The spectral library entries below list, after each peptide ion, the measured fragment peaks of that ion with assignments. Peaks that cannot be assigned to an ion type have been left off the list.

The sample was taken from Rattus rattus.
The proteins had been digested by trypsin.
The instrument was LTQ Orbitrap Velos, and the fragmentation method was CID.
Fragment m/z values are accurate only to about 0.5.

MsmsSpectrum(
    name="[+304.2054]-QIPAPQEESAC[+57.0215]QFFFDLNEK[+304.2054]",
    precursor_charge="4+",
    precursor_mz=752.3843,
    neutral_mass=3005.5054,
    productMz=np.array([433.3, 451.3, 452.4, 535.0, 546.4, 547.4, 562.4, 580.4, 581.3, 669.5, 677.4, 694.5, 695.4, 714.5, 715.5, 790.6, 807.6, 826.7, 862.3, 896.2, 905.7, 922.5, 923.6, 939.7, 969.9, 1034.8, 1052.6, 1069.6, 1070.7, 1098.6, 1100.8, 1231.3]),
    ab=np.array([21, 24, 4, 8, 63, 13, 6, 15, 4, 8, 11, 28, 7, 100, 28, 6, 5, 21, 11, 28, 25, 15, 6, 8, 15, 13, 6, 8, 5, 4, 9, 7]),
    assignment=["b1", "y1", "y1 isotope", "b7^2", "b2", "b2 isotope", "y2-H2O", "y2", "y2 isotope", "b10-H2O^2", "y3-NH3", "y3", "y3 isotope", "b4", "b4 isotope", "y4-NH3", "y4", "y10^2", "y11^2", "b13^2", "y12^2", "y5", "y5 isotope", "b6", "y13^2 or b14^2", "y14^2", "y6-NH3", "y6", "y6 isotope", "y15^2", "b16^2", "y18^2"]
)
Match confidence: secure, 99%

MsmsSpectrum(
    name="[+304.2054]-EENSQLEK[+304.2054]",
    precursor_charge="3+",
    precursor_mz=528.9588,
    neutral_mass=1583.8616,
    productMz=np.array([382.7, 402.3, 411.3, 446.9, 451.4, 452.4, 568.0, 693.5, 694.5, 821.5, 822.5, 874.4, 892.5, 893.5, 1004.6]),
    ab=np.array([3, 8, 6, 73, 100, 13, 34, 20, 6, 13, 3, 2, 9, 3, 3]),
    assignment=["b4^2", "y4-H2O^2", "y4^2", "b5^2", "y1", "y1 isotope", "b7^2", "y3", "y3 isotope", "y4", "y4 isotope", "b5-H2O", "b5", "b5 isotope", "y6-H2O"]
)
Match confidence: probable, 85%
Other possibilities: [+304.2054]-EENSQELK[+304.2054] (outside chance, 10%)

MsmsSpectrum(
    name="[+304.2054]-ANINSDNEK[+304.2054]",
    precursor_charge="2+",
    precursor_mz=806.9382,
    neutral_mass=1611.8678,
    productMz=np.array([376.4, 434.3, 451.4, 490.3, 491.3, 575.4, 603.4, 604.5, 676.5, 694.5, 695.5, 717.5, 878.6, 896.6, 902.6, 919.6, 920.5, 1010.6, 1011.6, 1033.6, 1123.7, 1124.7, 1145.6, 1162.6, 1163.7, 1237.7, 1238.7]),
    ab=np.array([38, 16, 43, 49, 17, 18, 45, 11, 24, 97, 21, 39, 11, 22, 14, 100, 32, 49, 13, 16, 21, 11, 11, 44, 24, 49, 25]),
    assignment=["b1", "y1-NH3", "y1", "b2", "b2 isotope", "a3", "b3", "b3 isotope", "y3-H2O", "y3", "y3 isotope", "b4", "y5-H2O", "y5", "b6-NH3", "b6", "b6 isotope", "y6", "y6 isotope", "b7", "y7", "y7 isotope", "b8-NH3", "b8", "b8 isotope", "y8", "y8 isotope"]
)
Match confidence: secure, 99%

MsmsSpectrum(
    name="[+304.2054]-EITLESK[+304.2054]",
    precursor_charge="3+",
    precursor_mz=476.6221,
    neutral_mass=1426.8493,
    productMz=np.array([269.8, 372.3, 381.6, 391.0, 432.5, 434.4, 441.5, 446.0, 451.4, 452.4, 520.4, 538.4, 539.4, 547.4, 548.4, 630.4, 631.4, 648.5, 667.4, 668.4, 743.5, 761.6, 762.5, 863.6, 890.6, 891.6]),
    ab=np.array([12, 53, 35, 16, 13, 16, 6, 61, 81, 13, 4, 100, 14, 34, 6, 35, 18, 56, 43, 8, 3, 30, 13, 3, 13, 4]),
    assignment=["y2^2", "b4-H2O^2", "b4^2", "y4^2", "y5-H2O^2", "b1 or y1-NH3", "y5^2", "b5^2", "y1", "y1 isotope", "y2-H2O", "y2", "y2 isotope", "b2", "b2 isotope", "b3-H2O", "b3-H2O isotope", "b3", "y3", "y3 isotope", "b4-H2O", "b4", "b4 isotope", "y5-H2O", "b5", "b5 isotope"]
)
Match confidence: secure, 99%

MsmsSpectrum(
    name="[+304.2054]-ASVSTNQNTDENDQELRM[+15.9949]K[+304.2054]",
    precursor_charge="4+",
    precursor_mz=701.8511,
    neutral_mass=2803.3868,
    productMz=np.array([376.3, 434.4, 445.4, 451.4, 463.3, 562.4, 563.3, 620.4, 649.5, 650.4, 653.0, 677.4, 732.5, 742.2, 750.5, 799.7, 841.0, 850.2, 864.6, 907.2, 992.6]),
    ab=np.array([26, 17, 21, 13, 20, 90, 18, 27, 73, 19, 28, 33, 26, 48, 31, 94, 19, 73, 27, 100, 15]),
    assignment=["b1", "y1-NH3 or y4^2", "b2-H2O", "y1", "b2", "b3", "b3 isotope", "y7^2", "b4", "b4 isotope", "b10-H2O^2", "y8^2", "b5-H2O", "y9^2", "b5", "y10^2", "b13^2 or y11-H2O^2", "y11^2", "b6", "y12^2", "b7"]
)
Match confidence: secure, 99%